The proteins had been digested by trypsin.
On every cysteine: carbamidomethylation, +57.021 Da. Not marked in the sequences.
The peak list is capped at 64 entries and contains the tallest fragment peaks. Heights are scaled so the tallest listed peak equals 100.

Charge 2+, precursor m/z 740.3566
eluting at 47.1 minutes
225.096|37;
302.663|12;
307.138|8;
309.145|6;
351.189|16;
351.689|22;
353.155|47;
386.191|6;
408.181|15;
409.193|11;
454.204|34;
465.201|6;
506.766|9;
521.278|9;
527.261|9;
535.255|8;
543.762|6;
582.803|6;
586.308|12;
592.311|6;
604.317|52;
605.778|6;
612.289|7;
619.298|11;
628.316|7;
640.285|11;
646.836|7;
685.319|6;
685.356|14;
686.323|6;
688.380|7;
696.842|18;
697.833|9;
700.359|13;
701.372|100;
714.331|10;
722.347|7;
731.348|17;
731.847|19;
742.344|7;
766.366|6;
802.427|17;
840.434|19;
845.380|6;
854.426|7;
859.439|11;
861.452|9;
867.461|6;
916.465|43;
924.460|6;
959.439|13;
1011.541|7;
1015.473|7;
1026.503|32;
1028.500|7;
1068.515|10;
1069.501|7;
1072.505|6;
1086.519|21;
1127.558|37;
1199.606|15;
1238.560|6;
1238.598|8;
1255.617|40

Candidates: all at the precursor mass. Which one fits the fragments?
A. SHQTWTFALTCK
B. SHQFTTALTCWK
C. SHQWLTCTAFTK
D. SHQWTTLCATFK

Select A (SHQTWTFALTCK). Counting the matched b and y ions gives 15 for A, 6 for B, 6 for C and 9 for D.

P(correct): 0.99
Marked peaks: b2 = 225.096, y2 = 307.138, b3 = 353.155, b4 = 454.204, y4 = 521.278, y5 = 592.311, a5 = 612.289, y10-H2O(2+) = 619.298, y10(2+) = 628.316, b5 = 640.285, y11(2+) = 696.842, y6-NH3 = 722.347, parent-H2O(2+) = 731.348, parent-NH3(2+) = 731.847, y7 = 840.434, b8 = 959.439, y8 = 1026.503, b9 = 1072.505, y9 = 1127.558, y10-NH3 = 1238.598, y10 = 1255.617